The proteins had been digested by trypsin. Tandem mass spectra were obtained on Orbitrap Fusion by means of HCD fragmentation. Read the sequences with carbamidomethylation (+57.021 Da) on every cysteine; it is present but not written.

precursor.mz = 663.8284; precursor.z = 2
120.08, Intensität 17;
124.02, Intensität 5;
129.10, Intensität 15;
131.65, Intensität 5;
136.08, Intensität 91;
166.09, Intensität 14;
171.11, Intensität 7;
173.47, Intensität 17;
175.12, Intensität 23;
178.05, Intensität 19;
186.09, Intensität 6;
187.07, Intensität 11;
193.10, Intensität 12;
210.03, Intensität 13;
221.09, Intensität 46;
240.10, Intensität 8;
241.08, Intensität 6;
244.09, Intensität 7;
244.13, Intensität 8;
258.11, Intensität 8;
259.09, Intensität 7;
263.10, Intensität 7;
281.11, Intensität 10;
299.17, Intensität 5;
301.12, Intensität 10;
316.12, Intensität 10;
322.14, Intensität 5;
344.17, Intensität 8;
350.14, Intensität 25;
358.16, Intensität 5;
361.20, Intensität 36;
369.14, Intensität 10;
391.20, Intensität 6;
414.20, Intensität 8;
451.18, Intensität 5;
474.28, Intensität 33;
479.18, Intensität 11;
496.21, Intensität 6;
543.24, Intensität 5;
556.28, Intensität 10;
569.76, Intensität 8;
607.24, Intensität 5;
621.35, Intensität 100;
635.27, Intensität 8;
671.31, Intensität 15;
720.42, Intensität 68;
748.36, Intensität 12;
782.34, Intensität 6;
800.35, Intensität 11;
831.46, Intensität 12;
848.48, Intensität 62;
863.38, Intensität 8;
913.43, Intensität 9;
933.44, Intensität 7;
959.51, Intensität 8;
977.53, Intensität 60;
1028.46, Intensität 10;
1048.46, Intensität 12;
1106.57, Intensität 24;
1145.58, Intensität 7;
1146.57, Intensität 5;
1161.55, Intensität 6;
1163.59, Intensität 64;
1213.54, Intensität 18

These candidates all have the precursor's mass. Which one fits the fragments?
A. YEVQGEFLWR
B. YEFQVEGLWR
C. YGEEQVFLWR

C

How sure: 99%
Annotated peaks:
- y(1), 175.12
- y(2), 361.20
- y(3), 474.28
- y(4), 621.35
- y(5), 720.42
- y(6), 848.48
- y(7), 977.53
- y(8), 1106.57
- y(9), 1163.59
- b(2), 221.09
- b(3), 350.14
- b(4), 479.18
- b(5), 607.24
- y(2)-NH3, 344.17
- y(6)-NH3, 831.46
- y(7)-H2O, 959.51
- y(9)-H2O, 1145.58
- y(9)-NH3, 1146.57
- a(2), 193.10
- a(3), 322.14
- a(4), 451.18
- internal-GE, 187.07
- internal-EQ-H2O, 240.10
- internal-EE-H2O, 241.08
- internal-EQ, 258.11
- internal-EE, 259.09
- internal-GEE, 316.12
- imm F, 120.08
- imm Y, 136.08